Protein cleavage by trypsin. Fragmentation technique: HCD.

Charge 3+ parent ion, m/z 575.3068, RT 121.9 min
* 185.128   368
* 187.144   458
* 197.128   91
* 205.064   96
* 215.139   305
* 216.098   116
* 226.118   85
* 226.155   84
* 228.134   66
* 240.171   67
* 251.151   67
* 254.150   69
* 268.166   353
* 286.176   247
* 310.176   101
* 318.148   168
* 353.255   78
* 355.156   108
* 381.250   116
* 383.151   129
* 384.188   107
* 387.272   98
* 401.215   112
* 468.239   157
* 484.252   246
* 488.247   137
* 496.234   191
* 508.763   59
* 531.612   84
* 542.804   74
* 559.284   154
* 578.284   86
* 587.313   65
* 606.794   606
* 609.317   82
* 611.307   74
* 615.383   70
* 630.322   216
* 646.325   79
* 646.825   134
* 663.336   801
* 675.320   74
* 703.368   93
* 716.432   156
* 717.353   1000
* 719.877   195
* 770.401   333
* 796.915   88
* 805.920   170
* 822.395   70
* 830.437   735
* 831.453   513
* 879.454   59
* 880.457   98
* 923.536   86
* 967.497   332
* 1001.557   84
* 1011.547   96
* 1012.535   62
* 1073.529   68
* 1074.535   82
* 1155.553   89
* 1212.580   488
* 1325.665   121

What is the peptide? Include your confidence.
IATLIGGMHLSAASPER, good

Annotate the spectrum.
b2+ at 185.128 | internal TL-CO at 187.144 | internal TL-H2O at 197.128 | internal TL at 215.139 | internal IGG at 228.134 | internal HL at 251.151 | b3-H2O+ at 268.166 | b3+ at 286.176 | b4-H2O+ at 381.250 | internal GGMH at 383.151 | y3-NH3+ at 384.188 | y3+ at 401.215 | y9++ at 484.252 | y4+ at 488.247 | y5+ at 559.284 | y11++ at 578.284 | y12++ at 606.794 | y6+ at 630.322 | y13++ at 663.336 | y7+ at 717.353 | y14++ at 719.877 | y15++ at 770.401 | y16-H2O++ at 796.915 | y16++ at 805.920 | y8+ at 830.437 | y9+ at 967.497 | y11+ at 1155.553 | y12+ at 1212.580 | y13+ at 1325.665

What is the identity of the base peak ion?
The ion y7+ accounts for m/z 717.353: the last 7 residues (SAASPER), charge 1+.

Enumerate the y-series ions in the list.
y3, y4, y5, y6, y7, y8, y9, y11, y12, y13, y14, y15 and y16.